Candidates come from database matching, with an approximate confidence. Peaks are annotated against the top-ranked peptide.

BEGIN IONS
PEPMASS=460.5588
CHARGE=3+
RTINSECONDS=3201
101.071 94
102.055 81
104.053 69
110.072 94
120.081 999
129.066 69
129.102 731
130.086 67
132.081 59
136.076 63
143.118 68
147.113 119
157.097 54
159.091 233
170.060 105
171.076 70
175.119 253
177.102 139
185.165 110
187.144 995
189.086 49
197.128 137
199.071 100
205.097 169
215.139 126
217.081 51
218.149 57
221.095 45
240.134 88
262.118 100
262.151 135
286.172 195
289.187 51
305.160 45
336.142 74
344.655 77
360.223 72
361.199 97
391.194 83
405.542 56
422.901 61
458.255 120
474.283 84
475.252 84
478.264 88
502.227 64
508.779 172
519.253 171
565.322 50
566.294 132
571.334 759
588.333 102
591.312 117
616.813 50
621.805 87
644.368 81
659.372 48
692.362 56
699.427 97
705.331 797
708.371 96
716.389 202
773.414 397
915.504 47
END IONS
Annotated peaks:
y4	571.334
y1	175.119
Imm-W	159.091
y4²⁺	286.172
y8²⁺	508.779
y9²⁺	566.294
y7²⁺	458.255
y5	699.427
y2	361.199
y3	474.283
Imm-E	102.055
Imm-M	104.053
y10²⁺	616.813
y7	915.504
a2	221.095
Possible sequences:
  M[Oxidation]TDTSEKPLWR 99%
Modified residues: oxidation on M1
Chemical formula: C59H94N16O20S
Calculated mass: 1378.6551 Da
Explained intensity: 24%
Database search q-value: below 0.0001
Organism: Mus musculus
Precursor neutral mass: 1378.655 Da

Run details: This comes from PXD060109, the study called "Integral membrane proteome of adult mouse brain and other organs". Organism of origin: Mus musculus. Sample conditions: genotype: wild type; material: intestine; extract: integral membrane fraction (carbonate-extracted); time: adult. Cleaved with trypsin.